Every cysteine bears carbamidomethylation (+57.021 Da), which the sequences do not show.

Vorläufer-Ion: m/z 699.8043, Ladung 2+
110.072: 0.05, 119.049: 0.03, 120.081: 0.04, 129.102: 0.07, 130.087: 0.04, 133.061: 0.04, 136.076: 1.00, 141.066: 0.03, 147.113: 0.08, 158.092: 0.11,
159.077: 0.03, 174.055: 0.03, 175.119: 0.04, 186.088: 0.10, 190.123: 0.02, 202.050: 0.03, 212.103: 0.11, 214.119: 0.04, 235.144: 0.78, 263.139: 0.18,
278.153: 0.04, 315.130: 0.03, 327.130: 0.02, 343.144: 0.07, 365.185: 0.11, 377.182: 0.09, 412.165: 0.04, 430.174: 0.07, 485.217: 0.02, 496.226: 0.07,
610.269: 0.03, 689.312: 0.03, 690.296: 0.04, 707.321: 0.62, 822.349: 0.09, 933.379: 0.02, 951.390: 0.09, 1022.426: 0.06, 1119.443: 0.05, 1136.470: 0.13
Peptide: YVNAEDPNMSMK
Confidence: very high, 99%
Mods: none; Calculated mass: 1397.5955 Da; Precursor mass error: -1.1 ppm; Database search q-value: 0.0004; Protein match: NADH-ubiquinone oxidoreductase subunit 8 (LOC118264211, A0A2H1VBZ2); Position in protein: 47-58; Observed mass: 1397.594 Da; Order taken from the database: Y1-V2
Matched peaks: 129.102 -> y1-H2O | 130.087 -> y1-NH3 | 136.076 -> imm Y | 147.113 -> y1 | 158.092 -> internal NA-CO | 186.088 -> internal NA | 212.103 -> internal PN | 214.119 -> internal VN | 235.144 -> a2 | 263.139 -> b2 | 278.153 -> y2 | 315.130 -> internal NAE | 327.130 -> internal DPN | 343.144 -> internal PNM | 365.185 -> y3 | 377.182 -> b3 | 430.174 -> internal PNMS | 496.226 -> y4 | 610.269 -> y5 | 689.312 -> y6-H2O | 690.296 -> y6-NH3 | 707.321 -> y6 | 822.349 -> y7 | 933.379 -> y8-H2O | 951.390 -> y8 | 1022.426 -> y9 | 1119.443 -> y10-NH3 | 1136.470 -> y10

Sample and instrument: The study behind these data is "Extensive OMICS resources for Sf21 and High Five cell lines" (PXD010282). The study's record names Spodoptera frugiperda and Trichoplusia ni. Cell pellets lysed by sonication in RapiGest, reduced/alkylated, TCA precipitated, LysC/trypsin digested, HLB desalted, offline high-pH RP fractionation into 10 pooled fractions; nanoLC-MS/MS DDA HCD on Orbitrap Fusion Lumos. Conditions of this sample: strain: Sf21; material: cells; extract: tryptic peptides, high pH reversed-phase prefractionated; method: MaxQuant Andromeda peak list, HCD FTMS. Proteins were proteolysed with trypsin. Charge deconvolution was applied to those fragments whose charge was readable.